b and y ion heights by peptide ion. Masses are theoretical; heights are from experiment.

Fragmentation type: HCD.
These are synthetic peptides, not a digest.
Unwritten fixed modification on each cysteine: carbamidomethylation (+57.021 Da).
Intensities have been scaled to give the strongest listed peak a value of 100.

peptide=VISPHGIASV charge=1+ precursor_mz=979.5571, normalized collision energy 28
213.160 / 2.0 "b2"; 300.192 / 2.0 "b3"; 397.245 / 2.0 "b4"; 446.261 / 2.0 "y5";
534.303 / 31.0 "b5"; 583.320 / 33.0 "y6"; 591.325 / 48.0 "b6"; 680.373 / 100.0 "y7";
704.409 / 88.0 "b7"; 767.405 / 42.0 "y8"; 775.446 / 63.0 "b8"; 862.478 / 25.0 "b9";
880.489 / 9.0 "y9"

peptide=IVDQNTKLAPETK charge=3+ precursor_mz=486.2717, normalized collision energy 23
147.113 / 6.0 "y1"; 213.160 / 33.0 "b2"; 237.632 / 8.0 "y4^2"; 248.160 / 17.0 "y2";
273.150 / 4.0 "y5^2"; 328.187 / 5.0 "b3"; 329.692 / 3.0 "y6^2"; 377.203 / 2.0 "y3";
400.219 / 7.0 "b7^2"; 456.245 / 7.0 "b4"; 456.761 / 6.0 "b8^2"; 474.256 / 96.0 "y4";
492.280 / 12.0 "b9^2"; 501.285 / 10.0 "y9^2"; 545.293 / 44.0 "y5"; 565.314 / 9.0 "y10^2";
622.828 / 100.0 "y11^2"; 655.851 / 1.0 "b12^2"; 658.377 / 45.0 "y6"; 672.362 / 58.0 "y12^2";
799.431 / 8.0 "b7"; 912.515 / 2.0 "b8"; 983.552 / 2.0 "b9"; 1001.563 / 4.0 "y9"

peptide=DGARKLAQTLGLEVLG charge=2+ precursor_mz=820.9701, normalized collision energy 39
189.123 / 100.0 "y2"; 400.194 / 31.0 "b4"; 471.262 / 23.0 "b9^2"; 527.804 / 31.0 "b10^2";
556.315 / 82.0 "b11^2"; 612.857 / 38.0 "b12^2"; 641.373 / 34.0 "b6"; 677.378 / 92.0 "b13^2";
712.410 / 60.0 "b7"; 726.912 / 21.0 "b14^2"; 840.469 / 67.0 "b8"; 941.516 / 30.0 "b9";
1054.600 / 32.0 "b10"; 1111.622 / 58.0 "b11"; 1353.749 / 45.0 "b13"

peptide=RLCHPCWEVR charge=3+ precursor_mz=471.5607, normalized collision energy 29
175.119 / 10.0 "y1"; 270.192 / 2.0 "b2"; 274.187 / 27.0 "y2"; 284.145 / 10.0 "b4^2";
375.174 / 3.0 "y5^2"; 403.230 / 7.0 "y3"; 412.686 / 7.0 "b6^2"; 423.700 / 100.0 "y6^2";
430.223 / 18.0 "b3"; 492.229 / 3.0 "y7^2"; 505.726 / 4.0 "b7^2"; 567.282 / 91.0 "b4";
570.247 / 11.0 "b8^2"; 589.309 / 41.0 "y4"; 749.340 / 47.0 "y5"; 846.393 / 34.0 "y6"

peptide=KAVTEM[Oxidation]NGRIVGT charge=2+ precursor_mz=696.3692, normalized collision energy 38
120.066 / 38.1 "y1"; 177.087 / 14.3 "y2"; 200.139 / 100.0 "b2"; 276.155 / 4.8 "y3";
299.208 / 100.0 "b3"; 400.255 / 28.6 "b4"; 502.253 / 66.7 "b9^2"; 529.298 / 19.1 "b5";
545.341 / 9.5 "y5"; 558.795 / 19.1 "b10^2"; 602.362 / 38.1 "y6"; 608.329 / 9.5 "b11^2";
716.405 / 66.7 "y7"; 790.376 / 4.8 "b7"; 863.440 / 33.3 "y8"; 992.483 / 38.1 "y9";
1003.499 / 4.8 "b9"; 1093.531 / 66.7 "y10"; 1192.599 / 28.6 "y11"; 1263.636 / 19.1 "y12"

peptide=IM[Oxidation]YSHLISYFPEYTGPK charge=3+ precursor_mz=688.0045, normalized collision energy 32
261.127 / 6.0 "b2"; 301.187 / 9.0 "y3"; 324.644 / 10.0 "b5^2"; 381.186 / 11.0 "b6^2";
396.200 / 37.0 "y7^2"; 402.235 / 9.0 "y4"; 481.244 / 8.0 "b8^2"; 565.298 / 18.0 "y5";
648.281 / 17.0 "b5"; 694.341 / 12.0 "y6"; 761.365 / 16.0 "b6"; 791.393 / 100.0 "y7";
874.449 / 12.0 "b7"; 938.462 / 14.0 "y8"; 961.481 / 14.0 "b8"; 1101.525 / 6.0 "y9";
1124.544 / 8.0 "b9"; 1188.557 / 18.0 "y10"; 1301.641 / 8.0 "y11"

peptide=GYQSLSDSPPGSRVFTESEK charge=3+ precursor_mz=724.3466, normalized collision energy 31
147.113 / 16.0 "y1"; 221.092 / 17.0 "b2"; 276.155 / 6.0 "y2"; 349.151 / 11.0 "b3";
363.187 / 9.0 "y3"; 436.183 / 12.0 "b4"; 492.230 / 2.0 "y4"; 549.267 / 5.0 "b5";
593.278 / 6.0 "y5"; 618.815 / 10.0 "y11^2"; 667.341 / 65.0 "y12^2"; 710.857 / 77.0 "y13^2";
740.346 / 3.0 "y6"; 768.370 / 25.0 "y14^2"; 811.886 / 100.0 "y15^2"; 868.429 / 32.0 "y16^2";
911.945 / 65.0 "y17^2"; 975.974 / 6.0 "y18^2"; 1236.622 / 10.0 "y11"; 1333.675 / 6.0 "y12"

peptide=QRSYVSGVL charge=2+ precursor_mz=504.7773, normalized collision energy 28
132.102 / 24.0 "y1"; 231.170 / 5.0 "y2"; 317.669 / 1.0 "b5^2"; 389.696 / 8.0 "b7^2";
439.230 / 2.0 "b8^2"; 535.262 / 4.0 "b4"; 634.331 / 13.0 "b5"; 721.363 / 10.0 "b6";
778.384 / 100.0 "b7"; 877.453 / 38.0 "b8"

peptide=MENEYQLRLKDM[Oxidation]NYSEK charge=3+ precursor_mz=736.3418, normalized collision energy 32
147.113 / 27.0 "y1"; 261.090 / 100.0 "b2"; 276.155 / 13.0 "y2"; 363.187 / 30.0 "y3";
375.133 / 25.0 "b3"; 504.176 / 14.0 "b4"; 526.251 / 12.0 "y4"; 640.294 / 8.0 "y5";
650.322 / 16.0 "y10^2"; 667.239 / 2.0 "b5"; 706.864 / 15.0 "y11^2"; 710.848 / 4.0 "b11^2";
770.893 / 25.0 "y12^2"; 784.366 / 4.0 "b12^2"; 787.329 / 22.0 "y6"; 852.425 / 55.0 "y13^2";
902.356 / 15.0 "y7"; 916.946 / 29.0 "y14^2"; 922.919 / 2.0 "b14^2"; 966.435 / 15.0 "b15^2";
973.967 / 96.0 "y15^2"; 1030.956 / 10.0 "b16^2"; 1038.489 / 48.0 "y16^2"; 1143.535 / 4.0 "y9"

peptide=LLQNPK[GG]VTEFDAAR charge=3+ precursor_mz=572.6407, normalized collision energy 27
175.119 / 4.0 "y1"; 227.175 / 26.0 "b2"; 246.156 / 3.0 "y2"; 290.148 / 3.0 "y5^2";
317.193 / 14.0 "y3"; 355.234 / 12.0 "b3"; 404.737 / 4.0 "b6^2"; 405.193 / 5.0 "y7^2";
432.220 / 19.0 "y4"; 454.727 / 1.0 "y8^2"; 469.277 / 13.0 "b4"; 504.795 / 1.0 "b8^2";
566.330 / 1.0 "b5"; 569.317 / 1.0 "b9^2"; 575.796 / 4.0 "y9^2"; 579.289 / 43.0 "y5";
624.323 / 100.0 "y10^2"; 681.344 / 25.0 "y11^2"; 708.331 / 31.0 "y6"; 745.373 / 15.0 "y12^2";
801.915 / 9.0 "y13^2"; 808.468 / 5.0 "b6"; 809.379 / 63.0 "y7"; 907.536 / 4.0 "b7";
908.447 / 28.0 "y8"; 1150.585 / 1.0 "y9"; 1247.638 / 8.0 "y10"

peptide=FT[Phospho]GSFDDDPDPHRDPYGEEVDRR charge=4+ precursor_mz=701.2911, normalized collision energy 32
166.114 / 18.0 "y2^2"; 175.119 / 8.0 "y1"; 329.090 / 3.0 "b2"; 331.220 / 8.0 "y2";
337.683 / 5.0 "y5^2"; 402.204 / 5.0 "y6^2"; 542.597 / 100.0 "y13^3"; 560.773 / 77.0 "y9^2";
580.940 / 2.0 "y14^3"; 613.291 / 97.0 "y15^3"; 618.286 / 4.0 "y10^2"; 651.633 / 6.0 "y16^3";
689.975 / 9.0 "y17^3"; 728.318 / 19.0 "y18^3"; 777.340 / 14.0 "y19^3"; 806.351 / 9.0 "y20^3";
813.393 / 27.0 "y13^2"; 825.358 / 12.0 "y21^3"; 919.432 / 10.0 "y15^2"

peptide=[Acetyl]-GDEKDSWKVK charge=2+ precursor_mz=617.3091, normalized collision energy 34
147.113 / 100.0 "y1"; 215.066 / 31.0 "b2"; 246.181 / 78.0 "y2"; 344.109 / 10.0 "b3";
374.276 / 24.0 "y3"; 445.758 / 21.0 "y7^2"; 472.204 / 7.0 "b4"; 494.722 / 5.0 "b8^2";
510.280 / 28.0 "y8^2"; 544.256 / 34.0 "b9^2"; 560.355 / 10.0 "y4"; 567.793 / 14.0 "y9^2";
587.231 / 48.0 "b5"; 647.388 / 28.0 "y5"; 674.263 / 33.0 "b6"; 762.414 / 66.0 "y6";
860.342 / 23.0 "b7"; 890.509 / 28.0 "y7"; 988.437 / 21.0 "b8"; 1019.552 / 4.0 "y8";
1087.505 / 17.0 "b9"